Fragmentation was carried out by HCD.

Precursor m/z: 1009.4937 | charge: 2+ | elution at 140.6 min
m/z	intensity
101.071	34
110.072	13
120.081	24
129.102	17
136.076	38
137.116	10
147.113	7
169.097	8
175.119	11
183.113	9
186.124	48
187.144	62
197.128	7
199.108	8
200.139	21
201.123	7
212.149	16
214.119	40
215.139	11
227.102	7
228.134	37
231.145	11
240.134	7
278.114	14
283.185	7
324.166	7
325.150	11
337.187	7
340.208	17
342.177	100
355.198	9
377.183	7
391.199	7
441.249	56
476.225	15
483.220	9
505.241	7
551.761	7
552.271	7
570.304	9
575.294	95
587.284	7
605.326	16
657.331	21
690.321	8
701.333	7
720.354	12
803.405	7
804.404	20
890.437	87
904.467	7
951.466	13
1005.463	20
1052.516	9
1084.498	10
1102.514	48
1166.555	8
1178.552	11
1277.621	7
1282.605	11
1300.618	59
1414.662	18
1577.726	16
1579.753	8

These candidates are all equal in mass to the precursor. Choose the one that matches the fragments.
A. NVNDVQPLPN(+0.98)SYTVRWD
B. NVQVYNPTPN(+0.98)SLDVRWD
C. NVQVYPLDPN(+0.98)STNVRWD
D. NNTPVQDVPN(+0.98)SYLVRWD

B, sequence NVQVYNPTPN(+0.98)SLDVRWD.

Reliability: firm, 99%
Peak assignments: {"476.225": "y_3", "575.294": "y_4", "690.321": "y_5", "803.405": "y_6", "890.437": "y_7", "1005.463": "y_8", "1102.514": "y_9", "551.761": "y_9(2+)", "1300.618": "y_11", "1414.662": "y_12", "1577.726": "y_13", "214.119": "b_2", "342.177": "b_3", "441.249": "b_4", "1084.498": "y_9-H2O", "1282.605": "y_11-H2O", "324.166": "b_3-H2O", "325.150": "b_3-NH3", "587.284": "b_5-NH3", "186.124": "a_2", "183.113": "SL-H2O internal", "199.108": "PT internal", "200.139": "VQ-CO internal", "201.123": "SL internal", "228.134": "VQ internal", "278.114": "YN internal", "377.183": "VYN internal", "391.199": "QVY internal", "505.241": "QVYN internal", "101.071": "immonium Q", "136.076": "immonium Y"}